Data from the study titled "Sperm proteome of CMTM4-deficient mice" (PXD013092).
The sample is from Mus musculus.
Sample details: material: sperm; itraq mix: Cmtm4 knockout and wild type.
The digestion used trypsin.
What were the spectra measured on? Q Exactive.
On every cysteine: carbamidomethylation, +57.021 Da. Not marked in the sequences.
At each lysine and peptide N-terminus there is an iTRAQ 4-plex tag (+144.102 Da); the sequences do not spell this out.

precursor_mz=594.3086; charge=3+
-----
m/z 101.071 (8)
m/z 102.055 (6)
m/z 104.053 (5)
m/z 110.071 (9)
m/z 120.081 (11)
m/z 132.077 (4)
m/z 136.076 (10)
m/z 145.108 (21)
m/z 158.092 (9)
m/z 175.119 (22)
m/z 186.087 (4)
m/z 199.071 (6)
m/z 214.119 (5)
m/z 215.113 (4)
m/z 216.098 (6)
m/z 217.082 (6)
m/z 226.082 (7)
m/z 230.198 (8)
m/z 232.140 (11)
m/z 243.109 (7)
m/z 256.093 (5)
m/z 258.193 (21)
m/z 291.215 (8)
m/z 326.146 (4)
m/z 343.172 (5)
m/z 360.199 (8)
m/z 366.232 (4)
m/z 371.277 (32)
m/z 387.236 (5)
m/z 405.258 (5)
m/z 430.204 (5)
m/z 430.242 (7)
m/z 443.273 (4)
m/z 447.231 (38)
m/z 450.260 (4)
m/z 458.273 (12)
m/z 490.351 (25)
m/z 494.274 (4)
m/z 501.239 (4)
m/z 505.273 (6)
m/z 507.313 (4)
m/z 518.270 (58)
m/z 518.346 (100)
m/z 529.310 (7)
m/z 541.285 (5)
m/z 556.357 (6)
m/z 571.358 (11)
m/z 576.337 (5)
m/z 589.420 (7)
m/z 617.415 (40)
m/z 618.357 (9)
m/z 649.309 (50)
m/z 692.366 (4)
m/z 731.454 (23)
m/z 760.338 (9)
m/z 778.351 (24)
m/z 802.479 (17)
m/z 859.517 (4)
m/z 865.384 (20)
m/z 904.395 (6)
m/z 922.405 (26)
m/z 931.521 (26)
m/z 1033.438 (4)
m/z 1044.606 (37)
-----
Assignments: 175.119 y1 +R, 232.140 y2 +G, 360.199 y3 +Q, 447.231 y4 +S, 518.270 y5 +A, 649.309 y6 +M, 778.351 y7 +E, 865.384 y8 +S, 922.405 y9 +G, 258.193 b1 +I, 371.277 b2 +L, 518.346 b3 +F, 617.415 b4 +V, 731.454 b5 +N, 859.517 b6 +Q, 158.092 y1-NH3, 215.113 y2-NH3, 343.172 y3-NH3, 430.204 y4-NH3, 501.239 y5-NH3, 760.338 y7-H2O, 904.395 y9-H2O, 1033.438 y10-NH3, 230.198 a1, 490.351 a3, 589.420 a4, 186.087 QG internal, 199.071 SE-H2O internal, 214.119 VN internal, 216.098 SQ internal, 217.082 SE internal, 243.109 NQ internal, 101.071 Imm-Q, 102.055 Imm-E, 104.053 Imm-M, 120.081 Imm-F, 145.108 tag ion
Candidate sequences: {"ILFVNQGSEMASQGR": "99%"}
PTMs: only the fixed ones | Molecular formula: C73[13C]3H125N22[15N]O24S | Calculated mass: 1779.9060 Da | Bonds covered: 14 of 14 | Protein: Ufm1-specific protease 2 (Ufsp2, Q99K23) | Taxon: Mus musculus | Neutral mass: 1779.904 Da | Stretches of unproven order: none